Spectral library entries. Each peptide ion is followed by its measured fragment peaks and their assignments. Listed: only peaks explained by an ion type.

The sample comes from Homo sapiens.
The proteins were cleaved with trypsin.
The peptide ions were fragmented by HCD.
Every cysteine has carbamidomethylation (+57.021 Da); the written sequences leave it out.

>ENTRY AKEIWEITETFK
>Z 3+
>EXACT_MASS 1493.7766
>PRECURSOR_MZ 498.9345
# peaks
625.320: 999 [y5], 738.404: 493 [y6], 159.092: 349 [W immonium], 757.387: 314 [b6], 129.103: 298 [y1-H2O], 395.230: 294 [y3],
524.272: 218 [y4], 294.181: 187 [y2], 867.446: 165 [y7], 628.343: 165 [b5], 442.267: 164 [b4], 849.436: 133 [y7-H2O],
147.113: 130 [y1], 200.140: 117 [b2], 215.139: 109 [IT internal], 329.182: 107 [b3], 332.145: 102 [TET internal], 506.262: 98 [y4-H2O],
231.098: 86 [TE internal], 607.308: 84 [y5-H2O], 316.130: 77 [WE internal], 197.128: 77 [IT-H2O internal], 314.134: 68 [TET-H2O internal], 429.214: 67 [EIW internal],
311.173: 61 [b3-H2O], 314.677: 59 [b5++], 729.393: 56 [a6], 313.163: 55 [y5++], 120.081: 54 [F immonium], 203.103: 53 [TE-CO internal],
557.311: 51 [KEIW internal], 600.352: 50 [a5], 130.086: 44 [y1-NH3], 720.388: 43 [y6-H2O], 379.198: 40 [b6++], 414.271: 40 [a4],
213.087: 34 [TE-H2O internal], 276.171: 34 [y2-H2O], 304.158: 33 [y5-H2O++], 187.144: 33 [IT-CO internal]
END
Conf.: 99%

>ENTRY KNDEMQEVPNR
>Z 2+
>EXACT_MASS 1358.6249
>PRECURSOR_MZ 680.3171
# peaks
1231.536: 999 [y10], 386.214: 818 [y3], 175.119: 768 [y1], 1117.492: 524 [y9], 873.423: 456 [y7], 742.383: 396 [y6],
485.282: 386 [y4], 369.188: 328 [y3-NH3], 614.325: 325 [y5], 1002.466: 325 [y8], 197.128: 156 [VP internal], 358.172: 155 [b3],
226.118: 150 [b2-NH3], 1214.503: 135 [y10-NH3], 359.119: 126 [NDE internal], 243.145: 107 [b2], 725.356: 81 [y6-NH3], 341.145: 79 [b3-NH3],
974.428: 78 [b8], 230.076: 74 [ND internal], 875.355: 71 [b7], 258.108: 71 [QE internal], 470.188: 64 [b4-NH3], 272.135: 58 [y2-NH3],
487.213: 57 [b4], 158.092: 56 [y1-NH3], 112.087: 54 [R-NH3 immonium], 596.314: 49 [y5-H2O], 389.148: 49 [EMQ internal]
END
Conf.: 99%

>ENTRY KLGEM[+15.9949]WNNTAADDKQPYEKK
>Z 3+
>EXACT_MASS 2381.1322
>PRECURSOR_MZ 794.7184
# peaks
129.102: 999 [y1-H2O], 664.367: 660 [y5], 275.208: 276 [y2], 390.166: 196 [PYE internal], 147.113: 188 [y1], 240.134: 156 [EK-H2O internal],
1221.616: 151 [y10], 775.396: 138 [y6-NH3], 1150.570: 127 [y9], 518.259: 123 [PYEK internal], 536.748: 102 [b9-H2O++], 920.517: 98 [y7],
244.129: 98 [DK internal], 261.124: 96 [PY internal], 1292.642: 96 [y11], 404.249: 88 [y3], 242.186: 86 [b2], 875.411: 85 [b7],
130.086: 85 [y1-NH3], 774.418: 80 [y6-H2O], 386.239: 79 [y3-H2O], 293.112: 78 [YE internal], 575.286: 76 [b5], 1035.550: 75 [y8],
989.455: 73 [b8], 792.428: 65 [y6], 1090.500: 65 [b9], 1393.703: 62 [y12], 257.197: 59 [y2-H2O], 567.314: 59 [y4],
545.751: 57 [b9++], 697.354: 57 [y12++], 558.252: 56 [b5-NH3], 611.311: 55 [y10++], 226.118: 55 [QP internal], 421.208: 51 [YEK internal],
428.248: 51 [b4], 1070.991: 50 [y18++], 334.106: 50 [GEM[+15.9949] internal], 761.361: 50 [b6], 159.091: 49 [W immonium], 1398.630: 49 [b13-CH4SO],
851.385: 48 [b15-NH3++], 1462.627: 48 [b13], 1283.607: 47 [b12-CH4SO], 1347.610: 44 [b12], 520.186: 44 [GEM[+15.9949]W internal], 1621.790: 43 [y14],
258.144: 42 [EK internal], 187.071: 42 [GE internal]
END
Conf.: 99%

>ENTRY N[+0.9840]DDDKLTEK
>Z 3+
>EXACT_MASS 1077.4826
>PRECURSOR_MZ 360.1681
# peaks
129.102: 999 [y1-H2O], 147.113: 528 [y1], 377.203: 431 [y3], 130.086: 369 [y1-NH3], 490.286: 349 [y4], 482.235: 306 [y8++],
231.061: 275 [b2], 367.208: 268 [y6++], 258.145: 239 [y2-H2O], 203.066: 214 [a2], 424.721: 199 [y7++], 276.155: 187 [y2],
618.382: 127 [y5], 733.409: 115 [y6], 244.129: 110 [DK internal], 472.274: 107 [y4-H2O], 472.243: 103 [DDKL internal], 346.088: 100 [b3],
473.228: 99 [y8-H2O++], 309.694: 97 [y5++], 203.103: 68 [TE-CO internal], 301.182: 64 [y5-NH3++], 461.115: 61 [b4], 415.716: 55 [y7-H2O++],
231.098: 50 [TE internal], 358.202: 41 [y6-H2O++], 474.182: 36 [DDDK internal]
END
Conf.: 99%

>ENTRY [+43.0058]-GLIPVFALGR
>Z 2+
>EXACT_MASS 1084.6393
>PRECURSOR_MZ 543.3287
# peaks
759.449: 999 [y7], 214.118: 368 [b2], 563.328: 165 [y5], 380.228: 112 [y7++], 327.202: 56 [b3], 299.207: 56 [a3],
186.123: 53 [a2], 197.128: 51 [PV internal], 416.262: 26 [y4], 742.425: 22 [y7-NH3], 415.233: 22 [PVFA internal], 528.317: 17 [PVFAL internal],
344.196: 16 [PVF internal], 232.139: 11 [y2]
END
Conf.: 95%

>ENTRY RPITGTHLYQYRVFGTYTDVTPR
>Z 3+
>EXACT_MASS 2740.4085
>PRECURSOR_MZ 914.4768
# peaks
472.288: 999 [y4], 1135.569: 688 [b19++], 908.807: 538 [parent-NH3+++], 1293.164: 196 [y22++], 1127.059: 190 [b19-NH3++], 908.481: 151 [parent-H2O+++],
255.145: 144 [y2-NH3], 157.108: 141 [y1-H2O], 454.277: 136 [y4-H2O], 272.172: 104 [y2], 1156.563: 92 [y10], 1009.495: 90 [y9],
735.384: 86 [b12-NH3++], 743.899: 74 [b12++], 1255.631: 70 [y11], 584.313: 69 [b10++], 175.119: 67 [y1], 1226.617: 63 [b21-H2O++],
382.213: 62 [b7++], 1126.557: 56 [b19-H2O++], 1236.131: 51 [y21-NH3++], 438.757: 49 [b8++], 373.216: 46 [y3], 763.423: 45 [b7],
784.924: 44 [b13-NH3++], 587.311: 25 [y5], 626.362: 25 [b6], 158.092: 25 [y1-NH3], 1039.553: 23 [b9], 952.484: 22 [y8],
851.424: 21 [y7], 876.513: 21 [b8], 1235.649: 20 [b21++], 356.194: 20 [y3-NH3], 110.072: 20 [H immonium], 112.087: 20 [R-NH3 immonium],
989.999: 19 [y16++], 136.076: 18 [Y immonium], 1284.649: 17 [y22-NH3++]
END
Conf.: 99%